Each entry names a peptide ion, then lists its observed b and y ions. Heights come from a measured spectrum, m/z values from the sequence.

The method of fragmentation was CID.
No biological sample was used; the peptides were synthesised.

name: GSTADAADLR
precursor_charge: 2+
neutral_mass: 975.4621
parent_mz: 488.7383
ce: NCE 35
ms2:
  - Mz: 288.203
    I: 0.500
    annotation: "y2"
  - Mz: 317.146
    I: 0.167
    annotation: "b4"
  - Mz: 403.230
    I: 0.417
    annotation: "y3"
  - Mz: 416.712
    I: 0.583
    annotation: "y8^2"
  - Mz: 432.173
    I: 0.167
    annotation: "b5"
  - Mz: 460.228
    I: 0.250
    annotation: "y9^2"
  - Mz: 474.267
    I: 0.500
    annotation: "y4"
  - Mz: 503.210
    I: 0.167
    annotation: "b6"
  - Mz: 545.304
    I: 0.417
    annotation: "y5"
  - Mz: 574.247
    I: 0.167
    annotation: "b7"
  - Mz: 660.331
    I: 1.000
    annotation: "y6"
  - Mz: 689.274
    I: 0.167
    annotation: "b8"
  - Mz: 731.368
    I: 0.333
    annotation: "y7"

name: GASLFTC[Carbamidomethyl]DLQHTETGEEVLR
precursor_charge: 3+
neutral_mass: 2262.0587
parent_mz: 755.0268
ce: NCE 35
ms2:
  - Mz: 288.203
    I: 0.020
    annotation: "y2"
  - Mz: 329.182
    I: 0.030
    annotation: "b4"
  - Mz: 387.271
    I: 0.060
    annotation: "y3"
  - Mz: 402.217
    I: 0.020
    annotation: "y7^2"
  - Mz: 466.738
    I: 0.010
    annotation: "y8^2"
  - Mz: 476.250
    I: 0.060
    annotation: "b5"
  - Mz: 516.314
    I: 0.050
    annotation: "y4"
  - Mz: 517.262
    I: 0.030
    annotation: "y9^2"
  - Mz: 577.298
    I: 0.050
    annotation: "b6"
  - Mz: 585.791
    I: 0.150
    annotation: "y10^2"
  - Mz: 615.782
    I: 0.030
    annotation: "b11^2"
  - Mz: 645.357
    I: 0.120
    annotation: "y5"
  - Mz: 649.820
    I: 0.070
    annotation: "y11^2"
  - Mz: 666.306
    I: 0.070
    annotation: "b12^2"
  - Mz: 702.378
    I: 0.160
    annotation: "y6"
  - Mz: 706.362
    I: 0.380
    annotation: "y12^2"
  - Mz: 730.827
    I: 0.130
    annotation: "b13^2"
  - Mz: 737.329
    I: 0.330
    annotation: "b7"
  - Mz: 763.876
    I: 0.030
    annotation: "y13^2"
  - Mz: 781.351
    I: 0.080
    annotation: "b14^2"
  - Mz: 803.426
    I: 0.240
    annotation: "y7"
  - Mz: 809.862
    I: 0.030
    annotation: "b15^2"
  - Mz: 843.891
    I: 0.330
    annotation: "y14^2"
  - Mz: 852.356
    I: 0.030
    annotation: "b8"
  - Mz: 874.383
    I: 0.030
    annotation: "b16^2"
  - Mz: 894.415
    I: 0.850
    annotation: "y15^2"
  - Mz: 932.468
    I: 0.040
    annotation: "y8"
  - Mz: 938.905
    I: 0.050
    annotation: "b17^2"
  - Mz: 965.440
    I: 0.030
    annotation: "b9"
  - Mz: 967.949
    I: 1.000
    annotation: "y16^2"
  - Mz: 988.439
    I: 0.080
    annotation: "b18^2"
  - Mz: 1024.491
    I: 0.100
    annotation: "y17^2"
  - Mz: 1033.516
    I: 0.040
    annotation: "y9"
  - Mz: 1044.981
    I: 0.050
    annotation: "b19^2"
  - Mz: 1068.007
    I: 0.060
    annotation: "y18^2"
  - Mz: 1093.498
    I: 0.030
    annotation: "b10"

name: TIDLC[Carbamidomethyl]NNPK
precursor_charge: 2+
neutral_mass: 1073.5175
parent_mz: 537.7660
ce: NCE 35
ms2:
  - Mz: 215.139
    I: 0.180
    annotation: "b2"
  - Mz: 244.166
    I: 0.040
    annotation: "y2"
  - Mz: 330.166
    I: 0.100
    annotation: "b3"
  - Mz: 358.208
    I: 0.020
    annotation: "y3"
  - Mz: 430.700
    I: 0.080
    annotation: "y7^2"
  - Mz: 443.250
    I: 0.050
    annotation: "b4"
  - Mz: 472.251
    I: 0.060
    annotation: "y4"
  - Mz: 487.242
    I: 0.020
    annotation: "y8^2"
  - Mz: 603.281
    I: 0.020
    annotation: "b5"
  - Mz: 632.282
    I: 0.160
    annotation: "y5"
  - Mz: 745.366
    I: 0.100
    annotation: "y6"
  - Mz: 831.367
    I: 0.020
    annotation: "b7"
  - Mz: 860.393
    I: 1.000
    annotation: "y7"

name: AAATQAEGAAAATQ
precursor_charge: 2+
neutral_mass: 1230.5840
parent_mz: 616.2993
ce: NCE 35
ms2:
  - Mz: 214.119
    I: 0.053
    annotation: "b3"
  - Mz: 248.124
    I: 0.421
    annotation: "y2"
  - Mz: 315.166
    I: 0.105
    annotation: "b4"
  - Mz: 319.161
    I: 0.382
    annotation: "y3"
  - Mz: 390.198
    I: 0.526
    annotation: "y4"
  - Mz: 443.225
    I: 0.329
    annotation: "b5"
  - Mz: 461.235
    I: 0.974
    annotation: "y5"
  - Mz: 514.262
    I: 0.276
    annotation: "b6"
  - Mz: 532.273
    I: 0.145
    annotation: "y6"
  - Mz: 589.294
    I: 0.763
    annotation: "y7"
  - Mz: 643.305
    I: 0.631
    annotation: "b7"
  - Mz: 700.326
    I: 0.211
    annotation: "b8"
  - Mz: 718.337
    I: 0.303
    annotation: "y8"
  - Mz: 771.363
    I: 1.000
    annotation: "b9"
  - Mz: 789.374
    I: 0.342
    annotation: "y9"
  - Mz: 842.400
    I: 0.895
    annotation: "b10"
  - Mz: 913.437
    I: 0.855
    annotation: "b11"
  - Mz: 917.432
    I: 0.105
    annotation: "y10"
  - Mz: 984.474
    I: 0.908
    annotation: "b12"
  - Mz: 1018.480
    I: 0.158
    annotation: "y11"
  - Mz: 1085.522
    I: 0.671
    annotation: "b13"

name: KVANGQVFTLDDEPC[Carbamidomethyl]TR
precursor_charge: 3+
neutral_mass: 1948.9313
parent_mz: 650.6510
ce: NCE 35
ms2:
  - Mz: 228.171
    I: 0.037
    annotation: "b2"
  - Mz: 267.129
    I: 0.159
    annotation: "y4^2"
  - Mz: 276.167
    I: 0.073
    annotation: "y2"
  - Mz: 299.208
    I: 0.024
    annotation: "b3"
  - Mz: 331.650
    I: 0.037
    annotation: "y5^2"
  - Mz: 389.163
    I: 0.037
    annotation: "y6^2"
  - Mz: 413.251
    I: 0.024
    annotation: "b4"
  - Mz: 422.737
    I: 0.024
    annotation: "b8^2"
  - Mz: 436.197
    I: 0.073
    annotation: "y3"
  - Mz: 446.677
    I: 0.085
    annotation: "y7^2"
  - Mz: 470.272
    I: 0.073
    annotation: "b5"
  - Mz: 473.261
    I: 0.110
    annotation: "b9^2"
  - Mz: 503.219
    I: 0.183
    annotation: "y8^2"
  - Mz: 529.803
    I: 0.415
    annotation: "b10^2"
  - Mz: 533.250
    I: 0.976
    annotation: "y4"
  - Mz: 553.743
    I: 0.146
    annotation: "y9^2"
  - Mz: 587.317
    I: 0.585
    annotation: "b11^2"
  - Mz: 598.331
    I: 0.159
    annotation: "b6"
  - Mz: 627.277
    I: 0.171
    annotation: "y10^2"
  - Mz: 644.830
    I: 0.463
    annotation: "b12^2"
  - Mz: 662.293
    I: 0.232
    annotation: "y5"
  - Mz: 676.811
    I: 0.061
    annotation: "y11^2"
  - Mz: 697.399
    I: 0.207
    annotation: "b7"
  - Mz: 709.352
    I: 1.000
    annotation: "b13^2"
  - Mz: 757.878
    I: 0.219
    annotation: "b14^2"
  - Mz: 769.351
    I: 0.098
    annotation: "y13^2"
  - Mz: 777.320
    I: 0.354
    annotation: "y6"
  - Mz: 826.373
    I: 0.049
    annotation: "y14^2"
  - Mz: 837.893
    I: 0.134
    annotation: "b15^2"
  - Mz: 844.468
    I: 0.219
    annotation: "b8"
  - Mz: 861.891
    I: 0.061
    annotation: "y15^2"
  - Mz: 888.417
    I: 0.146
    annotation: "b16^2"
  - Mz: 892.346
    I: 0.573
    annotation: "y7"
  - Mz: 911.425
    I: 0.110
    annotation: "y16^2"
  - Mz: 945.515
    I: 0.134
    annotation: "b9"
  - Mz: 1005.431
    I: 0.073
    annotation: "y8"
  - Mz: 1058.599
    I: 0.061
    annotation: "b10"
  - Mz: 1106.478
    I: 0.037
    annotation: "y9"
  - Mz: 1173.626
    I: 0.024
    annotation: "b11"
  - Mz: 1288.653
    I: 0.012
    annotation: "b12"
  - Mz: 1417.696
    I: 0.061
    annotation: "b13"

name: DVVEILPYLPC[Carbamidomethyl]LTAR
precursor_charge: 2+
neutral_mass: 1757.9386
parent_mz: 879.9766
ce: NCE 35
ms2:
  - Mz: 314.171
    I: 0.010
    annotation: "b3"
  - Mz: 443.214
    I: 0.090
    annotation: "b4"
  - Mz: 556.298
    I: 0.230
    annotation: "b5"
  - Mz: 602.331
    I: 0.010
    annotation: "y10^2"
  - Mz: 669.382
    I: 0.360
    annotation: "b6"
  - Mz: 717.371
    I: 0.260
    annotation: "y6"
  - Mz: 723.395
    I: 0.010
    annotation: "y12^2"
  - Mz: 766.435
    I: 0.010
    annotation: "b7"
  - Mz: 772.929
    I: 0.030
    annotation: "y13^2"
  - Mz: 830.455
    I: 0.030
    annotation: "y7"
  - Mz: 929.498
    I: 0.030
    annotation: "b8"
  - Mz: 993.519
    I: 0.020
    annotation: "y8"
  - Mz: 1042.582
    I: 0.170
    annotation: "b9"
  - Mz: 1090.571
    I: 1.000
    annotation: "y9"
  - Mz: 1203.655
    I: 0.190
    annotation: "y10"
  - Mz: 1316.740
    I: 0.030
    annotation: "y11"

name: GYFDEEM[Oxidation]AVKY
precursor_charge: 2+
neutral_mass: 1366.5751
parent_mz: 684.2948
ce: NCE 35
ms2:
  - Mz: 310.176
    I: 0.420
    annotation: "y2"
  - Mz: 368.160
    I: 0.010
    annotation: "b3"
  - Mz: 409.245
    I: 0.020
    annotation: "y3"
  - Mz: 480.282
    I: 0.030
    annotation: "y4"
  - Mz: 483.187
    I: 0.010
    annotation: "b4"
  - Mz: 574.252
    I: 0.080
    annotation: "y9^2"
  - Mz: 593.758
    I: 0.090
    annotation: "b10^2"
  - Mz: 612.230
    I: 0.020
    annotation: "b5"
  - Mz: 627.317
    I: 0.030
    annotation: "y5"
  - Mz: 741.273
    I: 0.020
    annotation: "b6"
  - Mz: 756.360
    I: 0.020
    annotation: "y6"
  - Mz: 885.402
    I: 0.020
    annotation: "y7"
  - Mz: 888.308
    I: 0.030
    annotation: "b7"
  - Mz: 959.345
    I: 0.040
    annotation: "b8"
  - Mz: 1000.429
    I: 0.060
    annotation: "y8"
  - Mz: 1058.414
    I: 1.000
    annotation: "b9"
  - Mz: 1147.498
    I: 0.030
    annotation: "y9"
  - Mz: 1186.509
    I: 0.110
    annotation: "b10"

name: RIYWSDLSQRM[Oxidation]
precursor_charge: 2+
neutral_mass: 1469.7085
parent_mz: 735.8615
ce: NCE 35
ms2:
  - Mz: 650.329
    I: 0.389
    annotation: "y5"
  - Mz: 653.339
    I: 0.167
    annotation: "b10^2"
  - Mz: 821.394
    I: 1.000
    annotation: "b6"
  - Mz: 934.478
    I: 0.111
    annotation: "b7"
  - Mz: 1021.510
    I: 0.056
    annotation: "b8"
  - Mz: 1149.569
    I: 0.056
    annotation: "b9"

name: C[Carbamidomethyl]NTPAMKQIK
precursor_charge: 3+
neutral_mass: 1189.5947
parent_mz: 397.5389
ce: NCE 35
ms2:
  - Mz: 147.113
    I: 0.038
    annotation: "y1"
  - Mz: 258.679
    I: 0.057
    annotation: "y4^2"
  - Mz: 260.197
    I: 0.019
    annotation: "y2"
  - Mz: 275.081
    I: 0.132
    annotation: "b2"
  - Mz: 324.199
    I: 0.057
    annotation: "y5^2"
  - Mz: 359.718
    I: 0.076
    annotation: "y6^2"
  - Mz: 376.129
    I: 0.132
    annotation: "b3"
  - Mz: 388.255
    I: 0.132
    annotation: "y3"
  - Mz: 408.244
    I: 0.377
    annotation: "y7^2"
  - Mz: 458.768
    I: 1.000
    annotation: "y8^2"
  - Mz: 466.210
    I: 0.057
    annotation: "b8^2"
  - Mz: 473.181
    I: 0.132
    annotation: "b4"
  - Mz: 516.350
    I: 0.396
    annotation: "y4"
  - Mz: 522.752
    I: 0.076
    annotation: "b9^2"
  - Mz: 544.218
    I: 0.076
    annotation: "b5"
  - Mz: 647.391
    I: 0.057
    annotation: "y5"

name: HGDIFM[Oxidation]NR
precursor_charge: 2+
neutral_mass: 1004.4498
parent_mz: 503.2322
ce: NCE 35
ms2:
  - Mz: 175.119
    I: 0.030
    annotation: "y1"
  - Mz: 195.088
    I: 0.310
    annotation: "b2"
  - Mz: 289.162
    I: 0.030
    annotation: "y2"
  - Mz: 292.136
    I: 0.150
    annotation: "y4^2"
  - Mz: 310.115
    I: 0.300
    annotation: "b3"
  - Mz: 416.176
    I: 0.010
    annotation: "b7^2"
  - Mz: 423.199
    I: 0.300
    annotation: "b4"
  - Mz: 436.197
    I: 0.110
    annotation: "y3"
  - Mz: 570.267
    I: 0.120
    annotation: "b5"
  - Mz: 583.266
    I: 0.420
    annotation: "y4"
  - Mz: 696.350
    I: 0.430
    annotation: "y5"
  - Mz: 717.302
    I: 0.060
    annotation: "b6"
  - Mz: 811.377
    I: 0.520
    annotation: "y6"
  - Mz: 831.345
    I: 0.050
    annotation: "b7"
  - Mz: 868.398
    I: 1.000
    annotation: "y7"

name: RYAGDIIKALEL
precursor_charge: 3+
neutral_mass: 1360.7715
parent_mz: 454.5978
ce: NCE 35
ms2:
  - Mz: 132.102
    I: 0.020
    annotation: "y1"
  - Mz: 261.145
    I: 0.040
    annotation: "y2"
  - Mz: 338.674
    I: 0.040
    annotation: "b6^2"
  - Mz: 343.726
    I: 0.030
    annotation: "y6^2"
  - Mz: 395.216
    I: 0.060
    annotation: "b7^2"
  - Mz: 400.268
    I: 0.010
    annotation: "y7^2"
  - Mz: 445.266
    I: 0.040
    annotation: "y4"
  - Mz: 448.230
    I: 0.020
    annotation: "b4"
  - Mz: 494.782
    I: 0.020
    annotation: "b9^2"
  - Mz: 551.324
    I: 0.240
    annotation: "b10^2"
  - Mz: 563.257
    I: 0.040
    annotation: "b5"
  - Mz: 573.361
    I: 0.050
    annotation: "y5"
  - Mz: 615.846
    I: 1.000
    annotation: "b11^2"
  - Mz: 676.341
    I: 0.030
    annotation: "b6"
  - Mz: 686.445
    I: 0.040
    annotation: "y6"
  - Mz: 789.425
    I: 0.020
    annotation: "b7"

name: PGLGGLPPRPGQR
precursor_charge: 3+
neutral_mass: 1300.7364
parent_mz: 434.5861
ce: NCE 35
ms2:
  - Mz: 155.081
    I: 0.160
    annotation: "b2"
  - Mz: 175.119
    I: 0.020
    annotation: "y1"
  - Mz: 268.166
    I: 0.100
    annotation: "b3"
  - Mz: 325.187
    I: 0.030
    annotation: "b4"
  - Mz: 355.706
    I: 0.010
    annotation: "y6^2"
  - Mz: 382.208
    I: 0.040
    annotation: "b5"
  - Mz: 404.233
    I: 0.280
    annotation: "y7^2"
  - Mz: 423.253
    I: 0.050
    annotation: "b9^2"
  - Mz: 457.252
    I: 0.020
    annotation: "y4"
  - Mz: 460.775
    I: 0.040
    annotation: "y8^2"
  - Mz: 489.286
    I: 0.190
    annotation: "y9^2"
  - Mz: 495.293
    I: 0.060
    annotation: "b6"
  - Mz: 517.796
    I: 0.650
    annotation: "y10^2"
  - Mz: 564.320
    I: 0.010
    annotation: "b12^2"
  - Mz: 574.338
    I: 0.670
    annotation: "y11^2"
  - Mz: 602.849
    I: 1.000
    annotation: "y12^2"